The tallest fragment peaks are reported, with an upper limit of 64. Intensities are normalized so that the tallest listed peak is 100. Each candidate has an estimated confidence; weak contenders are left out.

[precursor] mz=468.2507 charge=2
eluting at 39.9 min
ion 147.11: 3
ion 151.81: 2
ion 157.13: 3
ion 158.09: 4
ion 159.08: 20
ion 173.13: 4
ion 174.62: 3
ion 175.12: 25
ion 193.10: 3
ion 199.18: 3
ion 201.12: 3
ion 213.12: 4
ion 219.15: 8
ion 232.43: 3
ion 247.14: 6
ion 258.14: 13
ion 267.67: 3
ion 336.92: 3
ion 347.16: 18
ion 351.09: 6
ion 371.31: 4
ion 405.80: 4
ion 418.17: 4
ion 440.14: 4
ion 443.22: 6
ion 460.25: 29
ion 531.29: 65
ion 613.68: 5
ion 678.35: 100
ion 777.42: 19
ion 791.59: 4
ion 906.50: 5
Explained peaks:
m/z 175.12: y_1 +R
m/z 347.16: y_3 +GD
m/z 460.25: y_4 +L
m/z 531.29: y_5 +A
m/z 678.35: y_6 +F
m/z 777.42: y_7 +V
m/z 159.08: b_2 +SA
m/z 258.14: b_3 +V
m/z 158.09: y_1-NH3
m/z 443.22: y_4-NH3
m/z 219.15: int(VF-CO)
m/z 247.14: int(VF)
Matches:
1. SAVFALGDR (prob. 0.99)
PTMs: none; Elemental formula: C41H66N12O13; Calculated mass: 934.4872 Da; Precursor error: -0.4 ppm; Share of listed intensity explained: 81%; Bond coverage: 6 of 8; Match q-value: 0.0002; Stretches of unproven order: S1-A2, G7-D8

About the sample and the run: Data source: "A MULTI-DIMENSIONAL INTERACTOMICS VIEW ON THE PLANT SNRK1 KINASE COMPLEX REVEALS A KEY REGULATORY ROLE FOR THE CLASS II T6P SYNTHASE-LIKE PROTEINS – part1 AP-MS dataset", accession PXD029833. This one is from Arabidopsis thaliana. The protease used was trypsin.